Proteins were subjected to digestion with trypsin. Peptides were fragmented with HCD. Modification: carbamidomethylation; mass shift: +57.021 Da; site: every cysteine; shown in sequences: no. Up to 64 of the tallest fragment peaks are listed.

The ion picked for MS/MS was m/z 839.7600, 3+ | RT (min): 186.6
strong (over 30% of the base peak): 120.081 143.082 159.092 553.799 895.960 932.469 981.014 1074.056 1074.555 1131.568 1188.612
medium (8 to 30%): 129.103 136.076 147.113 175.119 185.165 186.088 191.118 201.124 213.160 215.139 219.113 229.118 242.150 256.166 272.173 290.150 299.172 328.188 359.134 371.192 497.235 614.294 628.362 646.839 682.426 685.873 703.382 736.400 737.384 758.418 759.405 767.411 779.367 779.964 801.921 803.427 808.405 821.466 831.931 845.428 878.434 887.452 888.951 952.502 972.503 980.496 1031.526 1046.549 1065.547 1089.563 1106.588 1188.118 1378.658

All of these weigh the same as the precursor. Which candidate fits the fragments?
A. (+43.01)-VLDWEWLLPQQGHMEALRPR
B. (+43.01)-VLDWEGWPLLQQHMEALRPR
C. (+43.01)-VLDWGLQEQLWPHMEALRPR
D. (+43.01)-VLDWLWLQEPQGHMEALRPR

C: (+43.01)-VLDWGLQEQLWPHMEALRPR. Matches (b and y ions) = 9 for A, 9 for B, 18 for C and 9 for D.

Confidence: fairly confident, 90%
Matched peaks:
b1 143.082
immonium W 159.092
y1 175.119
internal LD-28 201.124
internal LD 229.118
internal LQ 242.150
b2 256.166
y2 272.173
internal GLQ 299.172
internal DWG 359.134
b3 371.192
y9(2+) 553.799
b5 614.294
y10(2+) 646.839
y11(2+) 703.382
y12(2+) 767.411
y13(2+) 831.931
y14-17(2+) 887.452
y14(2+) 895.960
y15(2+) 952.502
y16-17(2+) 972.503
y16(2+) 981.014
y17-17(2+) 1065.547
y17(2+) 1074.056
y17(2+) iso1 1074.555
y9-17 1089.563
y9 1106.588
y18(2+) 1131.568
y19(2+) 1188.118
y19(2+) iso1 1188.612